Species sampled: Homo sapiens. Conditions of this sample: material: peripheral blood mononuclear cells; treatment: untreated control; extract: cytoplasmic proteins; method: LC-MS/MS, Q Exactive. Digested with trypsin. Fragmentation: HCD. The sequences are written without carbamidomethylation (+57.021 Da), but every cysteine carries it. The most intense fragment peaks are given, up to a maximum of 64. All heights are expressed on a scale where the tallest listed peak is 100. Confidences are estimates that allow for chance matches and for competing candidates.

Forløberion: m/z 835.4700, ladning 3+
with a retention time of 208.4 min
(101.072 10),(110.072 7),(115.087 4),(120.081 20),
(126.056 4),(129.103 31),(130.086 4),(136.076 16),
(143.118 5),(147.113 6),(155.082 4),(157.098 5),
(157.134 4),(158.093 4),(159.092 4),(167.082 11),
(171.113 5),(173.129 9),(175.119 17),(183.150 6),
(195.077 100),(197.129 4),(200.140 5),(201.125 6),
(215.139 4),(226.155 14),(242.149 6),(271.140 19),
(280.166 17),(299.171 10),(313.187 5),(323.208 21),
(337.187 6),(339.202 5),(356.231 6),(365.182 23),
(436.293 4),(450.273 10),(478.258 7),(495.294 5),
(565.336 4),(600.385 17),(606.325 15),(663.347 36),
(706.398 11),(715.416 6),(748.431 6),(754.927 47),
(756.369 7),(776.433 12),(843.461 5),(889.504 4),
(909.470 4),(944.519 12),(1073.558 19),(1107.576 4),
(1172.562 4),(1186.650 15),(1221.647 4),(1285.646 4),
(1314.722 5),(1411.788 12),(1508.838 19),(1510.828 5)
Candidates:
- (ac)-QMLGLQGLLPPKIETQDIQALR 0.90
Mods: acetylation on the N-terminus
Monoisotopic mass: 2503.3832 Da
Cleavages seen: 10 of 21
Protein match: NAD-dependent malic enzyme, mitochondrial (ME2, P23368)
Order not fixed by the main ion series: Q1-L9, I18-L21
Interpreted peaks:
(101.072 10) (Q immonium),(110.072 7) (?),(115.087 4) (?),(120.081 20) (?),
(126.056 4) (?),(129.103 31) (?),(130.086 4) (?),(136.076 16) (?),
(143.118 5) (?),(147.113 6) (?),(155.082 4) (?),(157.098 5) (?),
(157.134 4) (?),(158.093 4) (y1-NH3),(159.092 4) (?),(167.082 11) (?),
(171.113 5) (?),(173.129 9) (?),(175.119 17) (y1),(183.150 6) (?),
(195.077 100) (?),(197.129 4) (?),(200.140 5) (?),(201.125 6) (?),
(215.139 4) (?),(226.155 14) (?),(242.149 6) (?),(271.140 19) (?),
(280.166 17) (?),(299.171 10) (int GLQ),(313.187 5) (int IQA),(323.208 21) (int PPK),
(337.187 6) (?),(339.202 5) (?),(356.231 6) (?),(365.182 23) (?),
(436.293 4) (int LPPK),(450.273 10) (?),(478.258 7) (?),(495.294 5) (?),
(565.336 4) (int PPKIE),(600.385 17) (y5),(606.325 15) (?),(663.347 36) (?),
(706.398 11) (y12^2+),(715.416 6) (y6),(748.431 6) (?),(754.927 47) (y13^2+),
(756.369 7) (?),(776.433 12) (?),(843.461 5) (y7),(889.504 4) (?),
(909.470 4) (?),(944.519 12) (y8),(1073.558 19) (y9),(1107.576 4) (?),
(1172.562 4) (?),(1186.650 15) (y10),(1221.647 4) (?),(1285.646 4) (?),
(1314.722 5) (y11),(1411.788 12) (y12),(1508.838 19) (y13),(1510.828 5) (?)